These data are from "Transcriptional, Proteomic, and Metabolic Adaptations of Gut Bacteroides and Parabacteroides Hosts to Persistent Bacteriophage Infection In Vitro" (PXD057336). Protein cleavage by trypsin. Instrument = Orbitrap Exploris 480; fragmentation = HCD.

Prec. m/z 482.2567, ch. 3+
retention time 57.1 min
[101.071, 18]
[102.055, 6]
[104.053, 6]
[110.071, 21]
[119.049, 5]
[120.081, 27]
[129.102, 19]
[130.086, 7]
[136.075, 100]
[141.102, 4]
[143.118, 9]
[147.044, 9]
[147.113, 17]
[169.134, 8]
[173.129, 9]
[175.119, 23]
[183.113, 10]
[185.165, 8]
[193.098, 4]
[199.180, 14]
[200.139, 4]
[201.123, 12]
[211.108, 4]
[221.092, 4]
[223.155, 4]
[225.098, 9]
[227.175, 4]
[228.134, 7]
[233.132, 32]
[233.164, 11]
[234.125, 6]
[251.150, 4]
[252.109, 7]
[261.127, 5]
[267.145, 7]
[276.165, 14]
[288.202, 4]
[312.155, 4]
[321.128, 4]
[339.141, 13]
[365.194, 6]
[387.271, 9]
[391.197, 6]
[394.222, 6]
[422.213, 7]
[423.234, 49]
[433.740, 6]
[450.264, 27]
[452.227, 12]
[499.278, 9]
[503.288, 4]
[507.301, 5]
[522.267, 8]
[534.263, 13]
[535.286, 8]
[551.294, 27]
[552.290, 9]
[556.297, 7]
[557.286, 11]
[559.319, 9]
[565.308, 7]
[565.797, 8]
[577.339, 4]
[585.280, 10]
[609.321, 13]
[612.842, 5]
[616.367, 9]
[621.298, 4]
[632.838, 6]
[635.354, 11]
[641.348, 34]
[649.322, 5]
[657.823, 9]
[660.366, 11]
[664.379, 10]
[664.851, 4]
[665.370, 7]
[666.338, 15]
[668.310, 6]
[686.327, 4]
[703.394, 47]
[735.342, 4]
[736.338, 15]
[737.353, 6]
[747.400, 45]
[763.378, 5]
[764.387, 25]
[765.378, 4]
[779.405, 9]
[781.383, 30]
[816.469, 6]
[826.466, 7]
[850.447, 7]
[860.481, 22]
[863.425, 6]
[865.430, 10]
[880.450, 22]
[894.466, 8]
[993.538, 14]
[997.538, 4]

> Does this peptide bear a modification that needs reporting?
No, there is none to report.

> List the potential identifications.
{"INSHITDLQFTR": "99%"}

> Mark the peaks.
175.119 y1 +R, 276.165 y2 +T, 423.234 y3 +F, 551.294 y4 +Q, 664.379 y5 +L, 779.405 y6 +D, 880.450 y7 +T, 993.538 y8 +I, 565.797 y9(2+) +H, 609.321 y10(2+) +S, 666.338 y11(2+) +N, 228.134 b2 +IN, 452.227 b4 +SH, 565.308 b5 +I, 781.383 b7 +TD, 391.197 b7(2+), 894.466 b8 +L, 534.263 y4-17, 267.145 y4-18(2+), 863.425 y7-17, 557.286 y9-17(2+), 657.823 y11-17(2+), 211.108 b2-17, 649.322 b6-17, 763.378 b7-18, 200.139 a2, 321.128 internal NSH-18, 339.141 internal NSH, 101.071 Q immonium, 110.071 H immonium, 120.081 F immonium
Looks chimeric with: YGINHISTGDVLR, charge 3, m/z 482.26; its peaks: 221.092 b2, 288.202 y2, 387.271 y3, 559.319 y5, 585.280 b5, 660.366 y6, 747.400 y7, 860.481 y8, 997.538 y9